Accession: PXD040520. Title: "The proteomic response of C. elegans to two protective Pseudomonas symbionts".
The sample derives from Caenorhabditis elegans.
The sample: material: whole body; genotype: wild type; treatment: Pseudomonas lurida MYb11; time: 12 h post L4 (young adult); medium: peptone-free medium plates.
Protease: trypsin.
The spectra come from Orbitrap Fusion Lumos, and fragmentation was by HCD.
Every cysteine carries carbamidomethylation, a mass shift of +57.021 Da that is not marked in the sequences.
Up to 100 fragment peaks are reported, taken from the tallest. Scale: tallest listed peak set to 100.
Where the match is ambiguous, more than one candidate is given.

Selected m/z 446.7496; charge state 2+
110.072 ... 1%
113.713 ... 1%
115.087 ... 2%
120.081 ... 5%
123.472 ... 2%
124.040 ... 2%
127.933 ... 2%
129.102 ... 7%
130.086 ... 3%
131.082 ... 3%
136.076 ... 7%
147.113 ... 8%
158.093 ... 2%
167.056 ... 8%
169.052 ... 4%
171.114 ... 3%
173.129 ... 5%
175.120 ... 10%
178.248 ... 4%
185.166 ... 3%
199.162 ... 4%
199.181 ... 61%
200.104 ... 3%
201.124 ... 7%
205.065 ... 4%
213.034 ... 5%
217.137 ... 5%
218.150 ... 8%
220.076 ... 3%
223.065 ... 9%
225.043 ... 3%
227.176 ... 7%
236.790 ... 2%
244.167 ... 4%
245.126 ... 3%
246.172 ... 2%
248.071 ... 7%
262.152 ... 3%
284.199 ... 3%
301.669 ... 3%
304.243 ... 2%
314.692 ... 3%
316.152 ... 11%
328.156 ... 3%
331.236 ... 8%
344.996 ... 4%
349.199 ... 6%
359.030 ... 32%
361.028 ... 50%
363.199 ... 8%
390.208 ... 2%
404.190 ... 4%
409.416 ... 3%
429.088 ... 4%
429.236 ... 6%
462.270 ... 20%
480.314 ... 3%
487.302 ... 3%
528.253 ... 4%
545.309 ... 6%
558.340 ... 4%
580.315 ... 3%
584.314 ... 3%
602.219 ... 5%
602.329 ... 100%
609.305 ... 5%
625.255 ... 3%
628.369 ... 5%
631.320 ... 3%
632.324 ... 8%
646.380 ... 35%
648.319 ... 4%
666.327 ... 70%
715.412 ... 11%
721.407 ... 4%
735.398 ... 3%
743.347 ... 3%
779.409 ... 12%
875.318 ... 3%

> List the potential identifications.
LIGM(+15.99)VTSR (prob. 0.99)

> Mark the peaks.
y6-CH4SO at 602.329 | y6 at 666.327 | a2 at 199.181 | y4 at 462.270 | y7 at 779.409 | y7-CH4SO at 715.412 | y1 at 175.120 | y3 at 363.199 | b2 at 227.176 | y5-CH4SO at 545.309 | y5 at 609.305 | y6-H2O at 648.319 | y2-NH3 at 245.126 | y2 at 262.152 | b3 at 284.199 | y7 2+ at 390.208 | y1-NH3 at 158.093

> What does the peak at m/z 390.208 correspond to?
It is y7 2+ at m/z 390.208: the last 7 residues (IGMVTSR), charge 2+.

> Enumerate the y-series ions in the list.
y1, y2, y3, y4, y5, y6 and y7.

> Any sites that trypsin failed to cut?
Missed cleavages: none.

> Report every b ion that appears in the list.
b2 and b3.